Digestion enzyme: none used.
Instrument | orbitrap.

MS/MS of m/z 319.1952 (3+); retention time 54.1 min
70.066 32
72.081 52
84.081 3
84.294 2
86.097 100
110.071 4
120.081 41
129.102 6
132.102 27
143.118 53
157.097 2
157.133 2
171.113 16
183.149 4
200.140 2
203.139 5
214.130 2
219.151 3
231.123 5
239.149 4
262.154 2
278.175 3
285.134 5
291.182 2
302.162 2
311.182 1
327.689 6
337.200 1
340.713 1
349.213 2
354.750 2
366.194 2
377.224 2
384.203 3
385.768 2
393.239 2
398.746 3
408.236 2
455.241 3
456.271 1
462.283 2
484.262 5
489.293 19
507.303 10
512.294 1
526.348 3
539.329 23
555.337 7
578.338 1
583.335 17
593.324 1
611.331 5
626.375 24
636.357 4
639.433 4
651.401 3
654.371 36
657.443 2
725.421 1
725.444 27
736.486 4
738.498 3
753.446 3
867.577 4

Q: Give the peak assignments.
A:
- y1, 132.102
- y2, 203.139
- y7²⁺, 393.239
- b2, 171.113
- b5, 507.303
- b6, 654.371
- b6²⁺, 327.689
- b7, 753.446
- b7²⁺, 377.224
- b5-H2O, 489.293
- b6-H2O, 636.357
- a2, 143.118
- a6, 626.375
- a7, 725.444
- internal AK, 200.140
- internal HF, 285.134
- internal AKH, 337.200
- internal HFV, 384.203
- internal HFVA, 455.241
- internal KHFV, 512.294
- Imm-V, 72.081
- Imm-K-NH3, 84.081
- Imm-L/I, 86.097
- Imm-H, 110.071
- Imm-F, 120.081

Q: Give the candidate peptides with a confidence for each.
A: AVAKHFVAL
Chance of being right: 0.95

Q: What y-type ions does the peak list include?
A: y1, y2 and y7.

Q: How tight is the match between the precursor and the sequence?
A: We calculate m/z 319.1956, so the error is -1.4 ppm.

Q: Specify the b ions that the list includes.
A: b2, b5, b6 and b7.